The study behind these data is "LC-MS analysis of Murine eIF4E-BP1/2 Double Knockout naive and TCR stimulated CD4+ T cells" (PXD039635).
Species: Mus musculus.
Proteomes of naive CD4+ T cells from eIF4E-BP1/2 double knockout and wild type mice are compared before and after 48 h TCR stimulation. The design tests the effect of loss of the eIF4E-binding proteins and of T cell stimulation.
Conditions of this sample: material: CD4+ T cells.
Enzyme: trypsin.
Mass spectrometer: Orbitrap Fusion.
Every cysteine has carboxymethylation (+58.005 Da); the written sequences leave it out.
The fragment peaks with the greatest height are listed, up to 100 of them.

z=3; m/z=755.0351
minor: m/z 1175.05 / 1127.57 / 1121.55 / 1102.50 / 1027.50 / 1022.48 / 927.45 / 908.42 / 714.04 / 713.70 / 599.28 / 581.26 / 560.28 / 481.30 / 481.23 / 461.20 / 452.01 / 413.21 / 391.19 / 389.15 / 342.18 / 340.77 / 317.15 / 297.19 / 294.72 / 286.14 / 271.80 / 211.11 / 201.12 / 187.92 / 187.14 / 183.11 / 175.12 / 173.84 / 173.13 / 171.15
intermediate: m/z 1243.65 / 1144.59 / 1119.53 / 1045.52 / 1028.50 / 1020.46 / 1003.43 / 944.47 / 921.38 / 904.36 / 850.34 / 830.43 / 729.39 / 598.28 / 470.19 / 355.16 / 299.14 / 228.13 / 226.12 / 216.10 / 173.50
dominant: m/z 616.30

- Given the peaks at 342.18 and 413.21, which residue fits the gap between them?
  Difference 71.03, in line with alanine (A) (residue mass 71.04).

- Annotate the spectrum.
  183.11	internal VT-H2O
201.12	internal VT
211.11	b2-NH3
216.10	internal TN
226.12	internal PQ
228.13	b2
299.14	internal TNT-H2O
317.15	internal TNT
342.18	b3
355.16	internal PQE
391.19	y3
413.21	b4
470.19	internal PQED
598.28	y5-H2O
599.28	y5-NH3
616.30	y5
729.39	y6
830.43	y7
850.34	b7
904.36	b8-NH3
921.38	b8
927.45	y8-NH3
944.47	y8
1003.43	b9-NH3
1020.46	b9
1027.50	y9-H2O
1028.50	y9-NH3
1045.52	y9
1102.50	b10-NH3
1119.53	b10
1127.57	y10-NH3
1144.59	y10
1243.65	y11

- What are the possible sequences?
  - INNACFEAVVVTNTIPQEDK [confident]

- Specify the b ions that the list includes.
  b2, b3, b4, b7, b8, b9 and b10.

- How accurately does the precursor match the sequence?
  Calc. m/z 755.0352, error -0.2 ppm.

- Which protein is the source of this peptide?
  Ribose-phosphate pyrophosphokinase 1 (Prps1, Q9D7G0), residues 261 to 280 (other genes whose proteins hold it: 1).